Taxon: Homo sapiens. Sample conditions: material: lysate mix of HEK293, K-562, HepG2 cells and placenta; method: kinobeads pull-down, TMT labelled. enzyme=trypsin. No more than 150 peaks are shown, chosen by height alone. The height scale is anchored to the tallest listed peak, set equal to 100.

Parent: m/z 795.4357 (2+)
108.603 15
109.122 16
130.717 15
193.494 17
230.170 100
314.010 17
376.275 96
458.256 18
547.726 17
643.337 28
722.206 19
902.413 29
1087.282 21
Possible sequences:
  [TMT6plex]-NNGQSGDNVVK[TMT6plex] (confidence 0.90)
PTMs: a TMT 6/10/11-plex tag on the N-terminus and a TMT 6/10/11-plex tag on K11
Molecular formula: C60[13C]8H114N18[15N]2O23
Monoisotopic mass: 1588.8575 Da
Bond coverage: 4 of 10
Protein: Polycomb group RING finger protein 5 (PCGF5, Q86SE9)
Location: 148-158
Measured neutral mass: 1588.857 Da
Annotation: 376.275 is y1, 458.256 is b2, 643.337 is b4, 902.413 is b7, 230.170 is tag ion